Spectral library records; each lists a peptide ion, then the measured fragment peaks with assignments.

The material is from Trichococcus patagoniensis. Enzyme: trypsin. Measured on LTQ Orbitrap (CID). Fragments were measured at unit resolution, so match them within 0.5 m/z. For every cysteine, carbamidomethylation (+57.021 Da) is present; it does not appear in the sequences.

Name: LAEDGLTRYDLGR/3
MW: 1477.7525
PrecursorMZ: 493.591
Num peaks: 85
157.35 3
185.11 14 b2
210.03 2
210.63 1
229.09 1
232.29 3 y2
242.84 2
309.36 2
314.15 2
328.73 5
330.59 1
338.11 2
345.50 2
351.78 1
358.10 1
360.22 2
361.74 6
364.03 1
365.08 4
369.72 2
377.38 2
390.35 3 y6(2+)
393.87 2
407.29 2
420.48 1
422.27 4
425.09 4
425.76 1
426.83 1
428.31 6
429.04 7
432.55 7
440.93 11 y7(2+)
444.20 2
447.39 3
448.04 3
449.49 3
454.27 2
460.67 2
463.05 3
464.61 1
475.64 12
476.27 3
477.12 3
478.02 3
479.01 2
480.71 5
481.48 2
483.53 7
484.94 9
487.37 1
487.97 1
498.25 2
510.79 1
525.55 8 y9(2+)
544.58 2
577.16 5
583.40 44 y10(2+)
584.36 3
586.67 2
606.33 5 y5-NH3
608.89 2
616.35 2
622.25 3
624.03 2
628.20 3
638.85 7
639.76 1
644.25 1
645.05 1
647.76 100 y11(2+)
648.46 69
649.19 5
650.13 1
683.33 21 y12(2+)
684.23 10
699.09 3
733.48 4
749.79 1
756.03 4
808.32 2
893.20 1
949.28 2
950.24 3
1181.51 2
P(correct): 99%

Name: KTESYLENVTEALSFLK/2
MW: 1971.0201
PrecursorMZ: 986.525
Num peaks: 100
306.21 12
317.78 9
359.39 15
436.27 14
472.63 28
474.82 14
494.32 42 y4
572.93 11
574.36 11
591.28 11
609.43 22
613.51 12
623.98 10
628.51 11
630.12 12
678.32 10 y6
683.43 11
705.00 16
705.73 16
709.48 12
722.42 38 b6
740.11 14
756.39 9
766.12 15
782.95 39
801.79 11
807.31 41 y7
817.27 24
827.42 14
833.90 25
850.90 13
851.59 13
856.27 14
864.57 20
871.61 12
903.61 13
904.73 13
908.46 83 y8
909.24 13
913.42 25 b16(2+) or y16-H2O(2+)
935.02 21
936.06 11
938.12 9
947.17 11
951.52 25
960.50 35
965.35 39 b8
968.39 53
969.57 10
977.41 25 precursor-H2O(2+)
1001.49 22
1007.31 41 y9
1046.38 15 b9-H2O
1047.14 14
1064.15 24 b9
1065.52 14
1103.90 20
1106.82 34
1112.06 21
1121.27 23 y10
1121.95 13
1131.53 10
1133.59 22
1148.54 18
1165.07 14
1195.48 13
1204.19 9
1230.98 10
1232.33 15
1250.39 85 y11
1251.34 13 y11 iso1
1258.56 17
1259.22 14
1277.27 10
1294.25 77 b11
1311.07 9
1312.38 12
1363.56 100 y12
1406.57 12
1443.28 13
1478.49 70 b13
1479.44 54 b13 iso1
1494.48 13
1520.33 12
1526.61 47 y13
1547.44 19
1548.17 11
1565.81 10
1581.51 26
1612.99 16
1613.69 44 y14
1614.57 16 y14 iso1
1712.51 23 b15
1725.68 19 y15-NH3
1742.10 11
1742.74 17 y15
1789.72 13
1798.78 10
1825.56 19
1843.66 68 y16
P(correct): 99%

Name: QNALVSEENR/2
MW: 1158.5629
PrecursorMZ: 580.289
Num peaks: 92
175.24 1
182.69 1
199.36 1
226.20 2
242.98 3
246.19 2
263.58 1
272.03 1
289.24 2 y2
297.04 2
299.49 2
336.01 2
349.18 1
351.17 2
364.34 2
373.84 2
382.34 3
397.00 2
402.21 2
409.76 15
411.39 4
412.25 2
418.23 2 y3
425.99 2
427.05 8
467.12 2
473.35 1
480.75 2
481.65 3
488.05 3
489.90 2
491.14 3
492.48 3
495.09 2
498.17 1
498.86 2
508.87 18
513.25 3
516.47 5
517.26 2
523.98 1
525.98 5
527.47 2
533.85 2
538.10 1
546.10 1
547.11 2
548.36 3
558.67 4
562.12 9
563.19 7
565.83 1
571.24 100 precursor-H2O(2+)
572.16 5
588.70 2
601.20 1
612.21 3
616.27 4 y5-H2O
618.73 2
629.58 2
633.78 2
634.39 27 y5
645.53 1
660.67 1
664.01 4
694.85 5
700.18 1
701.22 4
702.41 3
705.89 7
716.52 3
724.38 2 b7-H2O
733.46 9 y6
734.48 2 y6 iso1
743.43 1
748.18 3
759.02 6
765.31 1
795.37 5
807.64 1
815.73 4
816.42 5
846.53 4 y7
847.54 1 y7 iso1
853.15 3
871.21 2
898.37 1
911.20 1
917.69 2
931.36 6
942.60 1
964.27 1
P(correct): 99%

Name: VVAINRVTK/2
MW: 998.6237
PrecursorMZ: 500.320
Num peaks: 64
147.15 2 y1
170.26 2
170.95 8 a2
198.80 18 b2
224.95 1
237.05 1
248.14 6 y2
264.83 2
269.37 2
269.98 11 b3
347.17 1
354.49 1
355.14 2 a4
365.65 2 y6(2+)
382.83 1
392.44 2
394.16 1
401.39 70 y7(2+)
402.85 2
427.04 1
450.77 25 y8(2+)
451.49 4
455.37 1
456.18 1
472.45 1
478.48 2
482.11 2
482.85 1
489.46 2
491.43 12 precursor-H2O(2+)
492.58 2
552.79 2
554.39 1
584.23 1
599.79 4
609.16 1
611.26 2
617.27 37 y5
618.41 4 y5 iso1
653.20 5 b6
654.60 2
655.41 8
656.38 2
667.78 1
673.15 5
712.43 1
724.43 2
730.31 20 y6
731.37 5 y6 iso1
752.22 24 b7
753.43 6
754.45 1
783.38 5 y7-H2O
784.39 8 y7-NH3
785.21 2 y7-NH3 iso1
787.13 2
801.43 100 y7
802.48 13 y7 iso1
809.42 3
853.40 31 b8
854.42 5 b8 iso1
871.44 5
872.55 1
900.59 2 y8
P(correct): 99%